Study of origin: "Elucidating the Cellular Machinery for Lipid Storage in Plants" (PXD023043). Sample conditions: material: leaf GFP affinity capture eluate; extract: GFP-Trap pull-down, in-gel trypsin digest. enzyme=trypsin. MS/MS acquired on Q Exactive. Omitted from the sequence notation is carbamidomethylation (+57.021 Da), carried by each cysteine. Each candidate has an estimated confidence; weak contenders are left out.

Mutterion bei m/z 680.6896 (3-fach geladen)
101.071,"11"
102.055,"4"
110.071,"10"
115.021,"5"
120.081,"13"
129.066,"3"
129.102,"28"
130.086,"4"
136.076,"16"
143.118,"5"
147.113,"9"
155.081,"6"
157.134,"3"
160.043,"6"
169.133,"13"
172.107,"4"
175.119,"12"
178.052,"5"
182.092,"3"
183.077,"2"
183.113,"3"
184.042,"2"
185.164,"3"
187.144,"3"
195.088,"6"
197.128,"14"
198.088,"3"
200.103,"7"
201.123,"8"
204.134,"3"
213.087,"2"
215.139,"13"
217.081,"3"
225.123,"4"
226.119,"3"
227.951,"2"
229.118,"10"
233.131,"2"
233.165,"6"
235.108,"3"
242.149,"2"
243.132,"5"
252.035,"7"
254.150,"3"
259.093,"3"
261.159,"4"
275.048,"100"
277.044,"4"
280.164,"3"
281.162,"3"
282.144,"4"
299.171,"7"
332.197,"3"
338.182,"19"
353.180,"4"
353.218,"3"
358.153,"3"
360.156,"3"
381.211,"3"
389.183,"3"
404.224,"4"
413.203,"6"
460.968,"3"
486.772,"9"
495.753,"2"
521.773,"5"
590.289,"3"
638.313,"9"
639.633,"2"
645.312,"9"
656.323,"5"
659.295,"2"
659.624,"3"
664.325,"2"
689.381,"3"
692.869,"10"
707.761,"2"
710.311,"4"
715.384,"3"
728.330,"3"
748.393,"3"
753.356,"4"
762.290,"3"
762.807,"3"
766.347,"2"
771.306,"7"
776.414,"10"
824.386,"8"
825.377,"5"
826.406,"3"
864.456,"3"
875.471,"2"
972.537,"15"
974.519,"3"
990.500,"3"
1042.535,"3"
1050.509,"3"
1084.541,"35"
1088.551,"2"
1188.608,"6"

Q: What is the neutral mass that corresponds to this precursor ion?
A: By the relation M = (m/z − 1.00728) × 3, M is 2039.047 Da.

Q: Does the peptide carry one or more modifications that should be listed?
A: No reportable modification.

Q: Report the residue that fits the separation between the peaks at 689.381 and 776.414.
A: The two peaks differ by 87.033; this matches serine (S), residue mass 87.032.

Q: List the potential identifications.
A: QAVVEEPVTDPVSGEKVEK - confident, 99%

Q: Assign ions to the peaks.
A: {"101.071": "a1", "102.055": "Imm-E", "129.102": "y1-H2O", "130.086": "y1-NH3", "147.113": "y1", "172.107": "a2", "182.092": "b2-H2O", "183.077": "b2-NH3", "200.103": "b2", "281.162": "b3-H2O", "282.144": "b3-NH3", "299.171": "b3", "381.211": "b4-NH3", "413.203": "internal PVTD", "486.772": "y9++", "638.313": "b6-H2O", "656.323": "b6", "689.381": "y6", "692.869": "y13++", "776.414": "y7", "972.537": "y9", "1050.509": "b10-H2O", "1188.608": "y11"}

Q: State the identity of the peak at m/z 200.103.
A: m/z 200.103: b2, the first 2 residues (QA), charge 1+.

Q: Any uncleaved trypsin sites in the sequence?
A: 1 left uncut: after K16.

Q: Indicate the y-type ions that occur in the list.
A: y1, y6, y7, y9, y11 and y13.

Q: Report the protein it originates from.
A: V-type proton ATPase subunit a (LOC104234171, A0A1U7XGE0, Nicotiana sylvestris), residues 222 to 240 (not unique: other genes encoding it, 1).